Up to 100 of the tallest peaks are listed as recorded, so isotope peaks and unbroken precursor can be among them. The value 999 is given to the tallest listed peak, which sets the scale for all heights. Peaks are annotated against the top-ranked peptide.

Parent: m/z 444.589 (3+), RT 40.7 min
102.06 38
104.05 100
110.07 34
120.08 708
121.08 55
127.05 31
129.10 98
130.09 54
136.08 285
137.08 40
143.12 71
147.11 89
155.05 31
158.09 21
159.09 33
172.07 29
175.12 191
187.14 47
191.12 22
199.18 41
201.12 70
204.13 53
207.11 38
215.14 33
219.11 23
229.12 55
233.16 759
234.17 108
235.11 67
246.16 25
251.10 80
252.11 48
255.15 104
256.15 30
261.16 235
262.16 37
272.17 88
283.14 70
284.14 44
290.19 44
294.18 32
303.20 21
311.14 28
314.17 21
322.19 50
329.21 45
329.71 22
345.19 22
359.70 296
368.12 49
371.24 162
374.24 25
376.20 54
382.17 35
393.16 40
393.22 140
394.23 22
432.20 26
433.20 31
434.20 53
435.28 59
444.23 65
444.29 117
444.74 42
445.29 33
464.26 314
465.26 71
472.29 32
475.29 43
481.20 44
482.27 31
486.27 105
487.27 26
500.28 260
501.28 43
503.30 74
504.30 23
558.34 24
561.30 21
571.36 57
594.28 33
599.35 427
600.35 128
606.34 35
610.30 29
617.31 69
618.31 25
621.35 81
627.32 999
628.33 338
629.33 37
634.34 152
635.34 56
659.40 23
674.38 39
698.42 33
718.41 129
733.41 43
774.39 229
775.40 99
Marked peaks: 175.12 [y1], 272.17 [y2], 371.24 [y3], 500.28 [y4], 599.35 [y5], 698.42 [y6], 503.30 [b4], 634.34 [b5], 733.41 [b6], 158.09 [y1-NH3], 255.15 [y2-NH3], 482.27 [y4-H2O], 486.27 [b4-NH3], 617.31 [b5-NH3], 606.34 [a5], 393.16 [internal FNM], 444.23 [internal NMVV], 102.06 [imm E], 104.05 [imm M], 120.08 [imm F], 121.08 [imm F 13C], 487.27 [b4-NH3 13C], 501.28 [y4 13C], 504.30 [b4 13C], 600.35 [y5 13C], 618.31 [b5-NH3 13C], 635.34 [b5 13C]
Call: KIFNMVVEVPR
Confidence: 0.99
Modifications: none
Calculated monoisotopic mass: 1330.7431 Da
Explained intensity: 32%
Bond coverage: 7 of 10
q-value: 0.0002
Species: Psylliodes chrysocephalus
Observed mass: 1330.745 Da
Probable second peptide in the scan: LFYAFAR (2+, m/z 444.24): 246.16 [y2], 261.16 [b2], 393.22 [y3], 464.26 [y4], 627.32 [y5], 774.39 [y6]

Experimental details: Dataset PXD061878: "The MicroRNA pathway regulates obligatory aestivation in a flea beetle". This sample is of Psylliodes chrysocephalus origin. The sample: material: whole body, adult females (pool of 4). The digestion used trypsin. Setup: Q Exactive, HCD.